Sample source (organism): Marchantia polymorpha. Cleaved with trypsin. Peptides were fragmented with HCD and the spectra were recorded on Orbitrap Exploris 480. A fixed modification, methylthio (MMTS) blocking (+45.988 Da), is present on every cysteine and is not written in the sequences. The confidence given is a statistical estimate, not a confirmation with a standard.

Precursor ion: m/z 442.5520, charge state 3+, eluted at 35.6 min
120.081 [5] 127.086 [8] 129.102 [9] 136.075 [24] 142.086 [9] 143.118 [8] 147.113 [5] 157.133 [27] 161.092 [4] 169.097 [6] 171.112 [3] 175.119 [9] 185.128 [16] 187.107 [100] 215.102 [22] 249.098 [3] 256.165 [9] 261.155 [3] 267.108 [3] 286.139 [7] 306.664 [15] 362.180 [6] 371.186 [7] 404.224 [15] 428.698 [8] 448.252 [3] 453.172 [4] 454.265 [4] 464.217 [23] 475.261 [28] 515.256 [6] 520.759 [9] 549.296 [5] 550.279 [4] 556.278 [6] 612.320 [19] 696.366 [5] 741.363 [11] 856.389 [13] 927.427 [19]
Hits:
* DVALADEHASAAR [0.99]
Calculated mass: 1324.6371 Da | Intensity explained: 80% | Bond coverage: 9 of 12 | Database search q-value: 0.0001 | From protein: V-SNARE coiled-coil homology domain-containing protein (AXG93_4776s1060, A0A176VS82) | Protein positions: 929-941 | Protein's organism: Marchantia polymorpha | Precursor neutral mass: 1324.634 Da | Order taken from the database: D1-V2, S10-A12
Peak assignments: {"175.12": "y1", "404.22": "y4", "475.26": "y5", "612.32": "y6", "306.66": "y6^2+", "741.36": "y7", "371.19": "y7^2+", "856.39": "y8", "428.70": "y8^2+", "927.43": "y9", "464.22": "y9^2+", "520.76": "y10^2+", "556.28": "y11^2+", "215.10": "b2", "286.14": "b3", "362.18": "y7-18^2+", "187.11": "a2", "143.12": "int. VA-28", "157.13": "int. AL-28", "171.11": "int. VA", "185.13": "int. AL", "249.10": "int. EH-18", "256.17": "int. ALA", "267.11": "int. EH", "453.17": "int. ADEH"}